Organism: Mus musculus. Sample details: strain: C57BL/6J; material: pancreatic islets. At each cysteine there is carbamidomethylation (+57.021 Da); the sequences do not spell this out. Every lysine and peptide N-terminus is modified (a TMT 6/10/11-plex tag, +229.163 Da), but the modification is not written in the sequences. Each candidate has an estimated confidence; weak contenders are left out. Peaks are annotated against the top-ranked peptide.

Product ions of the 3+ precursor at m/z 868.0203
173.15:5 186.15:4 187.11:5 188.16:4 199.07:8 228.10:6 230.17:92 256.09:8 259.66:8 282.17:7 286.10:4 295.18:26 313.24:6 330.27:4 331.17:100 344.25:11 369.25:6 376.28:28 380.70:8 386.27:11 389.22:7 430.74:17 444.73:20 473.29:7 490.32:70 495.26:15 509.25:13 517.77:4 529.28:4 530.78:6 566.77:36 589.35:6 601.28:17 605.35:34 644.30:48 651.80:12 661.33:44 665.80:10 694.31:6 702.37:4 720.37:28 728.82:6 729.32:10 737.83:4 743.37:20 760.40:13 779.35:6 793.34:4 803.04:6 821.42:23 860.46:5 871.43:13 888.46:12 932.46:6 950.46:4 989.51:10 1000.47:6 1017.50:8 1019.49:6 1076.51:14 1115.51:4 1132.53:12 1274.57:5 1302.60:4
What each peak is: 376.28 [y1] | 490.32 [y2] | 605.35 [y3] | 720.37 [y4] | 821.42 [y5] | 950.46 [y6] | 386.27 [b1] | 661.33 [b3] | 331.17 [b3(2+)] | 760.40 [b4] | 380.70 [b4(2+)] | 888.46 [b5] | 444.73 [b5(2+)] | 1017.50 [b6] | 509.25 [b6(2+)] | 1132.53 [b7] | 566.77 [b7(2+)] | 473.29 [y2-NH3] | 702.37 [y4-H2O] | 932.46 [y6-H2O] | 1019.49 [y7-H3PO4] | 1076.51 [y8-H3PO4] | 529.28 [b2-NH3] | 644.30 [b3-NH3] | 743.37 [b4-NH3] | 871.43 [b5-NH3] | 1000.47 [b6-NH3] | 1115.51 [b7-NH3] | 601.28 [b8-H3PO4(2+)] | 665.80 [b9-H3PO4(2+)] | 694.31 [b10-H3PO4(2+)] | 860.46 [a5] | 989.51 [a6] | 230.17 [intact tag]
Leading candidate: RCDVQEDS(+79.97)EGS(+79.97)ETDDNK
Reliability: probable
PTMs: phosphorylation on S8 and phosphorylation on S11
Monoisotopic mass: 2601.0345 Da
Precursor error: +1.8 ppm
Share of listed intensity explained: 77%
Protein match: Tyrosine-protein kinase BAZ1B (Baz1b, Q9Z277)
Protein's organism: Mus musculus
Order not shown by the fragments: C2-D3, S8-S11